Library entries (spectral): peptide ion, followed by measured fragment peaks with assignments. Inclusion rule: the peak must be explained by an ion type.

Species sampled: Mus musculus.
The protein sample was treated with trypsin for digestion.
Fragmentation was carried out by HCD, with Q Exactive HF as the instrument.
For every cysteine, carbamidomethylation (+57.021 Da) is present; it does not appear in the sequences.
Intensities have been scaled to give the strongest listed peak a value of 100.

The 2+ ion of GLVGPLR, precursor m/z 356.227
pic 127.086 intensité 8 internal GP-CO
pic 129.102 intensité 16 internal VG-CO
pic 143.117 intensité 86 a2
pic 155.081 intensité 11 internal GP
pic 157.096 intensité 4 internal VG
pic 158.092 intensité 7 y1-NH3
pic 171.112 intensité 32 b2
pic 175.118 intensité 39 y1
pic 183.148 intensité 11 internal PL-CO
pic 211.143 intensité 6 internal PL
pic 268.163 intensité 4 internal GPL
pic 271.175 intensité 3 y5++
pic 288.201 intensité 6 y2
pic 368.228 intensité 9 y3-NH3
pic 385.254 intensité 22 y3
pic 425.248 intensité 12 y4-NH3
pic 442.275 intensité 100 y4
pic 524.316 intensité 5 y5-NH3
pic 541.343 intensité 77 y5
Probability: 0.98

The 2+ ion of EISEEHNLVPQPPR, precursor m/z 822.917
pic 175.118 intensité 14 y1
pic 197.128 intensité 4 internal VP
pic 199.071 intensité 4 internal SE-H2O
pic 215.138 intensité 20 a2
pic 217.081 intensité 8 internal SE
pic 225.123 intensité 3 b2-H2O
pic 226.118 intensité 3 internal PQ
pic 239.113 intensité 2 internal EH-CO
pic 243.133 intensité 6 b2
pic 249.098 intensité 2 internal EH-H2O
pic 252.108 intensité 6 internal HN
pic 255.145 intensité 3 y2-NH3
pic 267.107 intensité 6 internal EH
pic 272.171 intensité 11 y2
pic 312.153 intensité 6 b3-H2O
pic 346.123 intensité 6 internal SEE
pic 352.197 intensité 16 y3-NH3
pic 365.192 intensité 4 internal HNL
pic 369.223 intensité 34 y3
pic 381.149 intensité 3 internal EHN
pic 441.197 intensité 3 b4-H2O
pic 464.263 intensité 4 internal HNLV
pic 483.180 intensité 3 internal SEEH
pic 497.278 intensité 3 y4
pic 529.296 intensité 11 y9++
pic 577.307 intensité 4 y5-NH3
pic 588.247 intensité 3 b5
pic 594.333 intensité 100 y5
pic 693.403 intensité 27 y6
pic 697.311 intensité 5 a6
pic 701.851 intensité 7 y12++
pic 707.293 intensité 5 b6-H2O
pic 725.308 intensité 9 b6
pic 806.488 intensité 25 y7
pic 811.359 intensité 3 a7
pic 813.913 intensité 6 precursor-H2O++
pic 814.410 intensité 9 precursor-NH3++
pic 839.351 intensité 14 b7
pic 903.500 intensité 3 y8-NH3
pic 920.528 intensité 41 y8
pic 924.439 intensité 3 a8
pic 934.422 intensité 8 b8-H2O
pic 952.431 intensité 13 b8
pic 1033.494 intensité 6 b9-H2O
pic 1034.480 intensité 6 b9-NH3
pic 1051.502 intensité 13 b9
pic 1057.586 intensité 21 y9
pic 1186.629 intensité 7 y10
pic 1402.702 intensité 7 y12
Probability: 0.99

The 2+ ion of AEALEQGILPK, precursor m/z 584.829
pic 129.102 intensité 37 y1-H2O
pic 130.086 intensité 21 y1-NH3
pic 147.112 intensité 34 y1
pic 173.092 intensité 24 a2
pic 201.086 intensité 35 b2
pic 226.154 intensité 17 y2-H2O
pic 244.165 intensité 100 y2
pic 272.123 intensité 16 b3
pic 357.249 intensité 23 y3
pic 527.355 intensité 4 y5
pic 655.413 intensité 4 y6
pic 784.456 intensité 8 y7
Probability: 0.99

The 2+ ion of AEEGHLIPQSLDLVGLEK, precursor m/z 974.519
pic 129.102 intensité 31 y1-H2O
pic 130.086 intensité 16 y1-NH3
pic 147.112 intensité 26 y1
pic 171.112 intensité 8 internal GL
pic 173.091 intensité 8 a2
pic 201.123 intensité 8 internal SL
pic 226.118 intensité 11 internal PQ
pic 258.144 intensité 13 y2-H2O
pic 276.155 intensité 12 y2
pic 308.170 intensité 9 internal GHL
pic 324.129 intensité 9 internal EGH
pic 426.232 intensité 8 internal IPQS
pic 437.213 intensité 7 internal EGHL
pic 446.259 intensité 31 y4
pic 496.213 intensité 33 a5
pic 524.207 intensité 46 b5
pic 541.263 intensité 20 internal PQSLD
pic 545.325 intensité 14 y5
pic 609.296 intensité 47 a6
pic 619.285 intensité 8 b6-H2O
pic 637.292 intensité 100 b6
pic 654.342 intensité 10 internal PQSLDL
pic 658.412 intensité 14 y6
pic 722.381 intensité 16 a7
pic 750.375 intensité 73 b7
pic 773.438 intensité 10 y7
pic 1198.663 intensité 98 y11
pic 1311.756 intensité 17 y12
pic 1424.818 intensité 9 y13
Probability: 0.99

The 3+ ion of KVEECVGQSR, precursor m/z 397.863
pic 133.043 intensité 17 imm(C(cam))
pic 158.092 intensité 21 y1-NH3
pic 175.119 intensité 57 y1
pic 176.120 intensité 6 y1 13C
pic 245.124 intensité 11 y2-NH3
pic 262.151 intensité 16 y2
pic 357.212 intensité 7 b3
pic 373.185 intensité 7 b6++
pic 390.209 intensité 15 y3
pic 419.124 intensité 8 internal EEC
pic 430.201 intensité 10 y4-NH3
pic 447.230 intensité 100 y4
pic 486.255 intensité 10 b4
pic 546.298 intensité 16 y5
pic 646.280 intensité 10 b5
Probability: 0.99